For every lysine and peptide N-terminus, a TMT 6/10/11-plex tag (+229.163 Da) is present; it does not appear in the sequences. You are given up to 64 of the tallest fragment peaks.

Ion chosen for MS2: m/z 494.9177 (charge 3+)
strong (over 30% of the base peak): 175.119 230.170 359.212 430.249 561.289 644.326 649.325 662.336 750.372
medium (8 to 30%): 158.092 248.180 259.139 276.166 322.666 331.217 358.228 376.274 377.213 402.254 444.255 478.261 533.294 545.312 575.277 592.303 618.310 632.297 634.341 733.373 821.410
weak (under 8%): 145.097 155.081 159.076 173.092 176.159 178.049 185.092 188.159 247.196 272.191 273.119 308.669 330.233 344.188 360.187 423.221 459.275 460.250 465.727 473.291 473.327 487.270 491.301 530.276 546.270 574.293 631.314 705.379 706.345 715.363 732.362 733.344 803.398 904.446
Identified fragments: 145.097 = internal TA-28; 155.081 = internal TA-18; 158.092 = y1-17; 159.076 = internal TG; 173.092 = internal TA; 175.119 = y1; 230.170 = cleaved tag; 259.139 = y2-17; 273.119 = internal TGN; 276.166 = y2; 331.217 = a1; 359.212 = b1; 360.187 = y3-17; 377.213 = y3; 402.254 = a2; 430.249 = b2; 460.250 = y4-18; 478.261 = y4; 533.294 = a3; 561.289 = b3; 574.293 = y5-18; 575.277 = y5-17; 592.303 = y5; 631.314 = y6-18; 632.297 = y6-17; 634.341 = a4; 644.326 = b4-18; 649.325 = y6; 662.336 = b4; 705.379 = a5; 715.363 = b5-18; 732.362 = y7-18; 733.344 = y7-17; 733.373 = b5; 750.372 = y7; 803.398 = y8-18; 821.410 = y8; 904.446 = y9-18
Matches:
#1 EAMTATGNTTTR, 99%
PTMs: only the fixed ones; Elemental formula: C56[13C]4H104N17[15N]O23S; Calculated monoisotopic mass: 1481.7347 Da; Explained intensity: 79%; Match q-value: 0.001; Species: Drosophila melanogaster; Neutral mass: 1481.731 Da; Stretches of unproven order: none

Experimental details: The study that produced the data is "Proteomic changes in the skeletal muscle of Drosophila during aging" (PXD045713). Sample species: Drosophila melanogaster. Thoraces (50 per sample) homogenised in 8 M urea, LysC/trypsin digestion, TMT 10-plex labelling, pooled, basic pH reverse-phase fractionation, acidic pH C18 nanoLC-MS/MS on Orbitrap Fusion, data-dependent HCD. The peptides come from proteins digested with trypsin. Instrument used: Orbitrap Fusion. Fragmentation used: HCD.